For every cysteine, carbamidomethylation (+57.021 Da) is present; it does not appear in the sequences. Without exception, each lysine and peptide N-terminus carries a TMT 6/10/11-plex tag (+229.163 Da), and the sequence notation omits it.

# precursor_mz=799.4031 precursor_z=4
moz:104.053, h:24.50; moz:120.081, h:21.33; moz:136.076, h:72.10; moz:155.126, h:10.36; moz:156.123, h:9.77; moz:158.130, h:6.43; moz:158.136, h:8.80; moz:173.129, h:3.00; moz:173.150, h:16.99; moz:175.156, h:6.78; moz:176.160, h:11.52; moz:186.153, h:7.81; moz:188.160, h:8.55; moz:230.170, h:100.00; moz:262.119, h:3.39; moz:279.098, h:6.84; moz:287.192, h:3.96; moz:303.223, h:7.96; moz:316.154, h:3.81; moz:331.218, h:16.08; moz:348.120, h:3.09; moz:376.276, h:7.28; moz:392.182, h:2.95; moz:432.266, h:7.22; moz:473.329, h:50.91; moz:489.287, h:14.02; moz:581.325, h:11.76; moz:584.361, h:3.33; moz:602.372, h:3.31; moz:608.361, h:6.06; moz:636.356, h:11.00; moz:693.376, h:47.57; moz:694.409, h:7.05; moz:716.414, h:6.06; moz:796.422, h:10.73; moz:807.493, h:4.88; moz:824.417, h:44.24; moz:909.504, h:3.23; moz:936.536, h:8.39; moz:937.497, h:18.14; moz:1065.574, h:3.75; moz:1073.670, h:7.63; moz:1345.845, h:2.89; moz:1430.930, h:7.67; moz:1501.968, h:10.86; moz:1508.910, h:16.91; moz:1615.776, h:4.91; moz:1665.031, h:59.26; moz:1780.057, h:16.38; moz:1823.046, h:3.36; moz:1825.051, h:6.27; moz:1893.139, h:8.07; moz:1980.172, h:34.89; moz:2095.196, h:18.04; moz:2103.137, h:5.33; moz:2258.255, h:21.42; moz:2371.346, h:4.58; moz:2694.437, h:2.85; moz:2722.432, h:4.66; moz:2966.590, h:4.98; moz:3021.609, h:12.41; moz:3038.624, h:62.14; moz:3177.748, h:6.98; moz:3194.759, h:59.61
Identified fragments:
* 104.053 = Imm-M
* 120.081 = Imm-F
* 230.170 = intact tag
* 581.325 = b3
* 694.409 = b4
* 807.493 = b5
* 936.536 = b6
* 1065.574 = y6
* 1615.776 = y12
Suggested sequence: HVDLLEVAQETDGFSGSDLKEMCR [good, 90%]
Monoisotopic mass: 3193.5789 Da | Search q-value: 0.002 | From protein: Outer mitochondrial transmembrane helix translocase (ATAD1, Q8NBU5) | Protein positions: 281-304 | Taxon: Homo sapiens | Neutral mass: 3193.583 Da | Order taken from the database: H1-D3, V7-D12, G13-D18, L19-R24

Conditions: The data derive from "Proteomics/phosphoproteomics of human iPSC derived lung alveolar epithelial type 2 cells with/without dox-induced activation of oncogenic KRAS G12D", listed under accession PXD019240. The sample analysed here came from Homo sapiens. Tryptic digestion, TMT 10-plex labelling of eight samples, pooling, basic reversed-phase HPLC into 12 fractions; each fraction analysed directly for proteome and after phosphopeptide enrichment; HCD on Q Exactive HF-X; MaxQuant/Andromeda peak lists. Recorded for this sample: strain: iPSC line with NKX2-1 GFP and SFTPC tdTomato reporters; material: iPSC-derived alveolar epithelial type 2 cells; genotype: doxycycline-inducible KRAS G12D in AAVS1; extract: whole proteome; tmt mix: doxycycline vs vehicle. Peptides were produced with trypsin as the protease. For these measurements the instrument was Q Exactive HF-X. Multiply charged fragments may be listed at their singly charged m/z, since the data were charge-deconvoluted.